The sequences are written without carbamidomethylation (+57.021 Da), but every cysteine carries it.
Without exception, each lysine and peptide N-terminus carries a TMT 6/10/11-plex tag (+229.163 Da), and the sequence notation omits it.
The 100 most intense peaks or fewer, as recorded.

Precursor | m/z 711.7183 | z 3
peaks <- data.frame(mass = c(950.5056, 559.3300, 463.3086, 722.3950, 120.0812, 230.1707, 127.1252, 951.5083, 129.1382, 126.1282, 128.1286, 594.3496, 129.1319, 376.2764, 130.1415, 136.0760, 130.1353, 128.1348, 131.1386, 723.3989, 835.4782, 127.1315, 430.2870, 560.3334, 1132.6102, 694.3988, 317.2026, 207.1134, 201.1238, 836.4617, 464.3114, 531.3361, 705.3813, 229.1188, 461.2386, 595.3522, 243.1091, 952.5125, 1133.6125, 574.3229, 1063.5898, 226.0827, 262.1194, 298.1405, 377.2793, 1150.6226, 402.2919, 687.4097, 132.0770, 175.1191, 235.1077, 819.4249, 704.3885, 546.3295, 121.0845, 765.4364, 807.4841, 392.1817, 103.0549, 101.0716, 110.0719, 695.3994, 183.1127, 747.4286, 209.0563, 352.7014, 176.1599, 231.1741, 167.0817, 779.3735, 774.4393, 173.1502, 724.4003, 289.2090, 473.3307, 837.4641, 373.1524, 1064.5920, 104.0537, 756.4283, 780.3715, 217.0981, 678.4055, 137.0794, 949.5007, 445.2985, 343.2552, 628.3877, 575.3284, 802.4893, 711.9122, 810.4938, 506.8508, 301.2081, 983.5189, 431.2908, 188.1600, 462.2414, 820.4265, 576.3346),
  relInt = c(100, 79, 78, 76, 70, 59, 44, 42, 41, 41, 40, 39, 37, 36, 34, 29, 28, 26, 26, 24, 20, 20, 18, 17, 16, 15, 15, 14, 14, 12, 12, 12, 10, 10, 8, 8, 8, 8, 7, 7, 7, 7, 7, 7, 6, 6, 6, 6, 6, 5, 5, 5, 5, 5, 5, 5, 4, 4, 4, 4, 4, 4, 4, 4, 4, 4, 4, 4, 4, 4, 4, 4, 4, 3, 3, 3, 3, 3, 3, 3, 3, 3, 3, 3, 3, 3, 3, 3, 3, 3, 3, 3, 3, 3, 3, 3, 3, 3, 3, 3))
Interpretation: SLEYLDLSFNQMSK
Confidence in the match: 99%
Mods: only the fixed ones
Molecular formula: C90[13C]8H155N19[15N]2O29S
Monoisotopic mass: 2132.1229 Da
Bonds covered: 11 of 13
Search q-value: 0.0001
Protein: Lumican (Lum, P51885)
Taxon: Mus musculus
Precursor neutral mass: 2132.133 Da
Explained peaks: 950.5056 b6, 559.3300 b3, 463.3086 y2, 722.3950 b4, 120.0812 imm F, 230.1707 whole tag, 127.1252 reporter, 951.5083 b6 M+1, 129.1382 reporter, 126.1282 reporter, 128.1286 reporter, 594.3496 y3, 129.1319 reporter, 376.2764 y1, 130.1415 reporter, 136.0760 imm Y, 130.1353 reporter, 128.1348 reporter, 131.1386 reporter, 723.3989 b4 M+1, 835.4782 b5, 127.1315 reporter, 430.2870 b2, 560.3334 b3 M+1, 1132.6102 b8-H2O, 694.3988 a4, 317.2026 b1, 207.1134 int(SF-CO), 201.1238 int(LS), 464.3114 y2 M+1, 531.3361 a3, 705.3813 y4-NH3, 229.1188 int(LD), 595.3522 y3 M+1, 243.1091 int(NQ), 952.5125 b6 M+2, 1133.6125 b8-H2O M+1, 1063.5898 b7, 262.1194 int(FN), 377.2793 y1 M+1, 1150.6226 b8, 402.2919 a2, 235.1077 int(SF), 819.4249 y5-NH3, 704.3885 b4-H2O, 121.0845 imm F M+1, 807.4841 a5, 392.1817 int(YLD), 101.0716 imm Q, 695.3994 a4 M+1, 183.1127 int(LS-H2O), 352.7014 y4-H2O 2+, 231.1741 whole tag M+1, 724.4003 b4 M+2, 289.2090 a1, 1064.5920 b7 M+1, 104.0537 imm M, 217.0981 int(SF-H2O), 137.0794 imm Y M+1, 445.2985 y2-H2O, 983.5189 y6, 431.2908 b2 M+1, 820.4265 y5-NH3 M+1, 576.3346 y3-H2O
Probable co-eluting peptide: ACLISMGYDLGEAEFAR/3 at m/z 711.35, with 175.1191 y1, 461.2386 b2, 574.3229 b3, 687.4097 b4, 774.4393 b5, 779.3735 y7

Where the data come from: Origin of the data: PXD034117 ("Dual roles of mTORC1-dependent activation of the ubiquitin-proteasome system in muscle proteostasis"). Sample origin: Mus musculus. The sample: material: skeletal muscle. Proteolytic enzyme: trypsin. What were the spectra measured on? Q Exactive HF.